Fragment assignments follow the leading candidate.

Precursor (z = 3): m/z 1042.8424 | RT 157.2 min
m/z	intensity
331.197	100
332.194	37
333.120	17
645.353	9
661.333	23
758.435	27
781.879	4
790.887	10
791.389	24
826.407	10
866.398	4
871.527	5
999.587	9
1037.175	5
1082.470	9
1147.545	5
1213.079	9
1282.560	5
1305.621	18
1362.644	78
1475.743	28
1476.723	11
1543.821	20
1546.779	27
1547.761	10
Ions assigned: {"y(3) +PSK": 331.197, "y(6) +GC[Carbamidomethyl]I": 661.333, "y(10)": 1147.545, "y(12) +GT": 1305.621, "y(13) +G": 1362.644, "y(14) +L": 1475.743, "y(15) +A": 1546.779, "b(3) +TAC[Carbamidomethyl]": 333.120, "b(7)": 866.398, "b(9) +TD": 1082.470, "b(11) +AE": 1282.560, "b(14)++ +GKL": 790.887, "b(15)++ +A": 826.407, "b(14)-H2O++": 781.879, "p-NH3+++": 1037.175}
What it could be:
* TAC[Carbamidomethyl]IEKYTDAEGKLALGGTC[Carbamidomethyl]LNVGC[Carbamidomethyl]IPSK (90%)
Mass error: -4.5 ppm; Intensity explained: 68%; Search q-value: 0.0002; Precursor neutral mass: 3125.505 Da

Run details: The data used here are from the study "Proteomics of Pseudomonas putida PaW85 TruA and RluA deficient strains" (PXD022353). Taxonomy: Pseudomonas putida KT2440. Sample conditions: strain: PaW85 (KT2440 isogenic); material: whole cells; genotype: wild type; medium: M9 glucose + casamino acids; time: mid-log phase. Protein cleavage by trypsin. Instrument | LTQ Orbitrap XL.